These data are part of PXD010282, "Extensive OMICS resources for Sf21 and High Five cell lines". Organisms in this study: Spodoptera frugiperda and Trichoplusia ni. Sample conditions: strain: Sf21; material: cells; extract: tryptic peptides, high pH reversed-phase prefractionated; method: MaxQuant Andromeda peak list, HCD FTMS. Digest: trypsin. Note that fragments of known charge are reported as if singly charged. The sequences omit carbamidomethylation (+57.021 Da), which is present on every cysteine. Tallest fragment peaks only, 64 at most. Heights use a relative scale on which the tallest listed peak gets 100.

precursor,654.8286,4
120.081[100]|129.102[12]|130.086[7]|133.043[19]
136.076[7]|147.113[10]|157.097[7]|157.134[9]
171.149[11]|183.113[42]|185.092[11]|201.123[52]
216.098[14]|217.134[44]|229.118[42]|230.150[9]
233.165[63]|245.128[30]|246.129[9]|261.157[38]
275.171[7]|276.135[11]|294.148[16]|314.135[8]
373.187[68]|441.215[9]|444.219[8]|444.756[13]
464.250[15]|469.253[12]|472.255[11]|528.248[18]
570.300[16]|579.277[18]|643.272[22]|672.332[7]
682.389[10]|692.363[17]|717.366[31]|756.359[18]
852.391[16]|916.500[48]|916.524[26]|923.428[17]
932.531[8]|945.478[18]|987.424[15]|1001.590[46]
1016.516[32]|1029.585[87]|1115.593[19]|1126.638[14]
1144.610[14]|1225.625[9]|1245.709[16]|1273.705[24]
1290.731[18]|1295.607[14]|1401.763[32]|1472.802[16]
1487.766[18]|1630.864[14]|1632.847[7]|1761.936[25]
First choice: LDPSEIVRPHIPFQACLDSFM[Oxidation]K
Reliability: 0.90
PTMs: oxidation on M21
Theoretical neutral mass: 2615.2876 Da
Precursor mass error: -0.9 ppm
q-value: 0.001
Measured neutral mass: 2615.285 Da
Order not fixed by the main ion series: L1-D2, P3-E5, I6-H10, I11-Q14, A15-C16
Fragment ions:
120.08,imm F
129.10,y1-H2O
130.09,y1-NH3
133.04,imm C(cam)
147.11,y1
201.12,a2
229.12,b2
230.15,y2-CH4SO
294.15,y2
314.14,int PSE
373.19,int PFQ
441.22,y3
464.25,y4-CH4SO
528.25,y4
579.28,y5-CH4SO
643.27,y5
682.39,int PSEIVR
692.36,y17³⁺
756.36,y6
852.39,y7-CH4SO
923.43,y8-CH4SO
987.42,y8
1144.61,b10
1295.61,y11-CH4SO